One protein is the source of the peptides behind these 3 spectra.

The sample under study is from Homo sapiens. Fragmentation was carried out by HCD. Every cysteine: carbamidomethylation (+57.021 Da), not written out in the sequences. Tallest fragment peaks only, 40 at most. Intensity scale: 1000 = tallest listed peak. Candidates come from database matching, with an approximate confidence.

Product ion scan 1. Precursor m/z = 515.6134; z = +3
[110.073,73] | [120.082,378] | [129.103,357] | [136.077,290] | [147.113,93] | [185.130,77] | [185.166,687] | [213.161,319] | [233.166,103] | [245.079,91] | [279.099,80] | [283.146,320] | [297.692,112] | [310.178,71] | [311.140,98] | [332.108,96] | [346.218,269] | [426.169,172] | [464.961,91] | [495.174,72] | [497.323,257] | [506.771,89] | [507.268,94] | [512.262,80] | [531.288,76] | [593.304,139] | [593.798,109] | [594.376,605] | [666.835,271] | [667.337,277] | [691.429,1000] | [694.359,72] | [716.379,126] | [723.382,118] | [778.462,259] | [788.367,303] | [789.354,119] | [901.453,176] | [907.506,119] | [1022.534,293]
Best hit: VLFYDESPPPRPK, probability 0.99
Fragment ions:
- 691.429: y6
- 185.166: a2
- 594.376: y5
- 120.082: Imm-F
- 129.103: y1-18
- 283.146: int. FY-28
- 213.161: b2
- 1022.534: y9
- 136.077: Imm-Y
- 667.337: y11^2+ M+1
- 666.835: y11^2+
- 346.218: y6^2+
- 778.462: y7
- 497.323: y4
- 426.169: int. FYD
- 593.304: y10^2+
- 907.506: y8
- 723.382: y12^2+
- 297.692: y5^2+
- 311.140: int. FY
- 332.108: int. DES
- 147.113: y1
- 245.079: int. DE
- 279.099: int. YD
- 495.174: int. YDES

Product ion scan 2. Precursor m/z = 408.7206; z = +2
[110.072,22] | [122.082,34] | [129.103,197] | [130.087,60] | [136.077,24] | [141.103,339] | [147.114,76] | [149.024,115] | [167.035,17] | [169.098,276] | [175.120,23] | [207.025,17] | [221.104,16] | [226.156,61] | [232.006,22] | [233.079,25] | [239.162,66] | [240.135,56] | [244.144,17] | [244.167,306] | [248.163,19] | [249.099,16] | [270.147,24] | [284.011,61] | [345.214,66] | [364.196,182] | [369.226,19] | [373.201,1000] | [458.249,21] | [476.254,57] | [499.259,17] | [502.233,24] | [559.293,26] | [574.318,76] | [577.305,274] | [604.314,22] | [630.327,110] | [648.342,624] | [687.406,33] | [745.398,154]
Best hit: APATMTPK, probability 0.99
Fragment ions:
- 373.201: y7^2+
- 648.342: y6
- 141.103: a2
- 244.167: y2
- 169.098: b2
- 577.305: y5
- 129.103: y1-18
- 364.196: y7-18^2+
- 745.398: y7
- 630.327: y6-18
- 147.114: y1
- 345.214: y3
- 226.156: y2-18
- 130.087: y1-17
- 476.254: y4
- 240.135: b3
- 559.293: y5-18
- 502.233: int. PATMT
- 270.147: int. PAT
- 458.249: y4-18

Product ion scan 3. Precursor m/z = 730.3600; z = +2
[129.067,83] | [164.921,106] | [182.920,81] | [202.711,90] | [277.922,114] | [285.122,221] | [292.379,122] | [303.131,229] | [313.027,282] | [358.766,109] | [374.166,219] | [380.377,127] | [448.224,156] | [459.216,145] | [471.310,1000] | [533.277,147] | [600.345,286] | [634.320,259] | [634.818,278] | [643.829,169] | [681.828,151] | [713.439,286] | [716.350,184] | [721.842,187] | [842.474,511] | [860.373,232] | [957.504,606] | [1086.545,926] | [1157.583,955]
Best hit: SSQAEDELEPARK, probability 0.99
Fragment ions:
- 471.310: y4
- 1157.583: y10
- 1086.545: y9
- 957.504: y8
- 842.474: y7
- 600.345: y5
- 713.439: y6
- 634.818: y11-17^2+
- 634.320: y11-18^2+
- 860.373: b8
- 303.131: b3
- 285.122: b3-18
- 374.166: b4
- 721.842: prec-17^2+

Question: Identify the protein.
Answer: Protein MCM10 homolog (MCM10, Q7L590).

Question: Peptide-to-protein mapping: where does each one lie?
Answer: APATMTPK (620-627), VLFYDESPPPRPK (638-650), SSQAEDELEPARK (705-717).

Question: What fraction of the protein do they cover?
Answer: Coverage = 34/875 residues = 4%.